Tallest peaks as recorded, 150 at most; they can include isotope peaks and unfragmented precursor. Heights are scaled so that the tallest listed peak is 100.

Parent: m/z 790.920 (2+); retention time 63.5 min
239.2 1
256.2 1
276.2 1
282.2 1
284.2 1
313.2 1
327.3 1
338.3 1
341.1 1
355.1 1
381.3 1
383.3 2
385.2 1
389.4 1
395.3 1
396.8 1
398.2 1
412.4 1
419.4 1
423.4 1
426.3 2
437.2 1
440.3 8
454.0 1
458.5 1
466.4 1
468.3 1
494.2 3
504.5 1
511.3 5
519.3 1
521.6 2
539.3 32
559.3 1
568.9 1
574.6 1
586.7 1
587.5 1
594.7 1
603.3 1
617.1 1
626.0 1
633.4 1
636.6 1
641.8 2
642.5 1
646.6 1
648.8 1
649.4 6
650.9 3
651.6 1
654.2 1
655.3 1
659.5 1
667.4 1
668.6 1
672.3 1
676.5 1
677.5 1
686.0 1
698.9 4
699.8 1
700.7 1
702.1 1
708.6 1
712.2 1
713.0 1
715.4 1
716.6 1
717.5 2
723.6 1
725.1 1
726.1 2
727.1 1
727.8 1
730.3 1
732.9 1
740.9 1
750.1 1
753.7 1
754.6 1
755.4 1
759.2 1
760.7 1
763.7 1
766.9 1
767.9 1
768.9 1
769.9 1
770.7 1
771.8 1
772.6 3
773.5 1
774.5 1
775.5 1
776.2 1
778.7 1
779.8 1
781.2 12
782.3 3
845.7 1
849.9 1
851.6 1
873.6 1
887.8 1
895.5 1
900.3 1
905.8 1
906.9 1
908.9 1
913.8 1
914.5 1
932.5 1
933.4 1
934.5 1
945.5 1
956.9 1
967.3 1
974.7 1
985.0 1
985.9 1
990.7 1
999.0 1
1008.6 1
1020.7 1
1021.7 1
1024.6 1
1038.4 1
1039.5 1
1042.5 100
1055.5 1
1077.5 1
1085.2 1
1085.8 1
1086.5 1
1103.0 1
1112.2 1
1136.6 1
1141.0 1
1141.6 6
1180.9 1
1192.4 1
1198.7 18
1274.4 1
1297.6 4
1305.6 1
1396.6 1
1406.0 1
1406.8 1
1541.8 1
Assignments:
1042.5 → y8
1141.6 → y9
1198.7 → y10
1297.6 → y11
698.9 → y12++
440.3 → b5
539.3 → b6
511.3 → a6
ID: AIVVGVPYDYDITR, probability 0.99
Elemental formula: C73H113N17O22; Intensity explained: 62%; Bonds covered: 5 of 13; Neutral mass: 1579.825 Da; Order taken from the database: A1-I2, P7-R14

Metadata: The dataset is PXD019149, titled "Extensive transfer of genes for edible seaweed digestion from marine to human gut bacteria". Taxonomy: Bacteroides thetaiotaomicron. Digested with trypsin. The fragmentation method was CID, and the measurements were made on LTQ Orbitrap Classic. Low-resolution MS/MS; allow 0.5 m/z on fragment masses.